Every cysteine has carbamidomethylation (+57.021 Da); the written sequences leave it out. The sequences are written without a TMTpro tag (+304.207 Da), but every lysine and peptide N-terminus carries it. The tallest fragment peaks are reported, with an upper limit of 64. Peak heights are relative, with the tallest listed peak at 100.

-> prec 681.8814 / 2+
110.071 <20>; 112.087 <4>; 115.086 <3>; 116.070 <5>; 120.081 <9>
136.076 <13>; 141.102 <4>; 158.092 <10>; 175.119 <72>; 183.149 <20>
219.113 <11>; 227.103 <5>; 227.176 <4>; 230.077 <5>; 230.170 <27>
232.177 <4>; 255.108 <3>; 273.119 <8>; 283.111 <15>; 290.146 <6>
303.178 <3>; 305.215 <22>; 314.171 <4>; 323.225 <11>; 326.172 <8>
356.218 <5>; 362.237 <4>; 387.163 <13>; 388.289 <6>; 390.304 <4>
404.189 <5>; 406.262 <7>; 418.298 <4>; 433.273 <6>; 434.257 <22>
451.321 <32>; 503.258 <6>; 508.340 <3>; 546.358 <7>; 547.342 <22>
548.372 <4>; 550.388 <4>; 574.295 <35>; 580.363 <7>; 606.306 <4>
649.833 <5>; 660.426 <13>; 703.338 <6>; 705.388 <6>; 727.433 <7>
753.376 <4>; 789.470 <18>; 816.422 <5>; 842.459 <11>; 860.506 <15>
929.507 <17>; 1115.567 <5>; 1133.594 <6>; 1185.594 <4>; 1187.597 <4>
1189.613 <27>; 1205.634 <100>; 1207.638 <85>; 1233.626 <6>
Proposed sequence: ELLEAVNDR (confidence 0.99)
Chemical formula: C52[13C]7H100N14[15N]2O20
Protein: Protein PML (Pml, Q60953)
Residues: 300-308
Taxon: Mus musculus
Precursor neutral mass: 1361.748 Da
Annotated peaks: y1 (175.12), y5 (574.30), whole tag (305.22), b2 (547.34), b1 (434.26), b4 (789.47), y8 (929.51), b5 (860.51), y3-NH3 (387.16), b3 (660.43), y1-NH3 (158.09), y2-NH3 (273.12), a1 (406.26), y6 (703.34), y4 (503.26), y2 (290.15), y7 (816.42), internal LLE (356.22), y3 (404.19), Imm-R-NH3 (112.09), internal LEA (314.17)

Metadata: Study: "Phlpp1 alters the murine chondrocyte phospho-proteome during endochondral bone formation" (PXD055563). Sample: Mus musculus. The sample: material: chondrocytes; extract: total protein (unenriched); fraction: 07. Digestion of the proteins employed trypsin. MS used: Orbitrap Fusion Lumos.